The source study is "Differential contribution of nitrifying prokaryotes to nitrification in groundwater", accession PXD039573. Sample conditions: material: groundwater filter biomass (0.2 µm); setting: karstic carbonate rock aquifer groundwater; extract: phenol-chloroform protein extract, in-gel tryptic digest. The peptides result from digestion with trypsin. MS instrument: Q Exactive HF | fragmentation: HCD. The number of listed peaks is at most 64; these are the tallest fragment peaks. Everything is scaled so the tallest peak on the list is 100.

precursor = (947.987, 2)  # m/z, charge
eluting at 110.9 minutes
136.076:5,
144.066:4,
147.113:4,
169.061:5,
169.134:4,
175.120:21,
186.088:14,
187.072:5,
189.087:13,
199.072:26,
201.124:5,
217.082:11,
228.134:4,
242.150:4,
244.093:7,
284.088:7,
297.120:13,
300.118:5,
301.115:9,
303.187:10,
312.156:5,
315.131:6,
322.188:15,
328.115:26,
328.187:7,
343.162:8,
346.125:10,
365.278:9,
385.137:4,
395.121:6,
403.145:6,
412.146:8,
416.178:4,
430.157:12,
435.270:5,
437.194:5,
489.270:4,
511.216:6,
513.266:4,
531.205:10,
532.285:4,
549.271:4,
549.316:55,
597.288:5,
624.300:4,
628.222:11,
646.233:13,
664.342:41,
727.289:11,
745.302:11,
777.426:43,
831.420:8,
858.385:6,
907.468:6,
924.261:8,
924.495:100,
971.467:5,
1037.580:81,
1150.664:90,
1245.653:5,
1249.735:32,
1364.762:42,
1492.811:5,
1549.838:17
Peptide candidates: {"DTEGQDVLLFIDNIFR": "99%"}
PTMs: none
Molecular formula: C85H131N21O28
Calculated monoisotopic mass: 1893.9472 Da
Intensity explained: 87%
Bond coverage: 14 of 15
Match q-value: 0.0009
Measured neutral mass: 1893.959 Da
Assigned peaks:
* 175.120 = y1
* 322.188 = y2
* 435.270 = y3
* 549.316 = y4
* 664.342 = y5
* 777.426 = y6
* 924.495 = y7
* 1037.580 = y8
* 1150.664 = y9
* 1249.735 = y10
* 1364.762 = y11
* 1492.811 = y12
* 1549.838 = y13
* 217.082 = b2
* 346.125 = b3
* 403.145 = b4
* 531.205 = b5
* 646.233 = b6
* 745.302 = b7
* 858.385 = b8
* 971.467 = b9
* 532.285 = y4-NH3
* 907.468 = y7-NH3
* 199.072 = b2-H2O
* 328.115 = b3-H2O
* 385.137 = b4-H2O
* 628.222 = b6-H2O
* 727.289 = b7-H2O
* 189.087 = a2
* 169.061 = internal-EG-H2O
* 186.088 = internal-GQ
* 187.072 = internal-EG
* 228.134 = internal-NI
* 244.093 = internal-QD
* 297.120 = internal-EGQ-H2O
* 301.115 = internal-GQD
* 315.131 = internal-EGQ
* 328.187 = internal-DVL
* 343.162 = internal-QDV
* 416.178 = internal-TEGQ
* 430.157 = internal-EGQD
* 489.270 = internal-LFID